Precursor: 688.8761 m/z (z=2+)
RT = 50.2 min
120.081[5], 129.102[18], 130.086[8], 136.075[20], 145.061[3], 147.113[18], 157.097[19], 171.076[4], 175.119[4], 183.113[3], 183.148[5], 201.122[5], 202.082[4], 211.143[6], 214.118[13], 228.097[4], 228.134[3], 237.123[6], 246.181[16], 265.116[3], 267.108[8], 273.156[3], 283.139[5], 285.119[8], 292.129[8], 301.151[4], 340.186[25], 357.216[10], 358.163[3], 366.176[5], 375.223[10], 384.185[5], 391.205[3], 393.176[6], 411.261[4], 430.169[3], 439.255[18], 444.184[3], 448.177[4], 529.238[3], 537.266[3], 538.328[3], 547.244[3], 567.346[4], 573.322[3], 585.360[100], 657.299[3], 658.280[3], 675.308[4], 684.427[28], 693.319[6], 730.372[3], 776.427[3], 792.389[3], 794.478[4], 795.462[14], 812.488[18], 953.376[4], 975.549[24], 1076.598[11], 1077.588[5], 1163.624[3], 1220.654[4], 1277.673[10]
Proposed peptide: VGGSTYQVPIEVK
How sure: firm
Competing matches: none in contention
Modifications: none
Calculated mass: 1375.7347 Da
Mass error: +2.1 ppm
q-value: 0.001
Residues the ladder does not order: P9-I10
What each peak is: y5 = 585.360; y6 = 684.427; int PIE = 340.186; y8 = 975.549; imm. Y = 136.075; b2 = 157.097; a2 = 129.102; y1 = 147.113; y7 = 812.488; int VPIE = 439.255; y2 = 246.181; y7-NH3 = 795.462; b3 = 214.118; y9 = 1076.598; y12 = 1277.673; y3 = 375.223; y3-H2O = 357.216; y1-NH3 = 130.086; int YQ = 292.129; int PI = 211.143; int TY-CO = 237.123; b7 = 693.319; int TYQ = 393.176; int PI-CO = 183.148; b4-H2O = 283.139; b5-H2O = 384.185; b7-H2O = 675.308; y7-H2O = 794.478; y11 = 1220.654; int GGS = 202.082; b4 = 301.151; y5-H2O = 567.346; int TY = 265.116; b8 = 792.389; a4 = 273.156; y10 = 1163.624; int GS = 145.061; b6-H2O = 547.244; int QV = 228.134

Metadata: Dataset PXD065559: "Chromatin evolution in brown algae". Enzymatic digestion was performed using trypsin. The peptide ions were fragmented by HCD.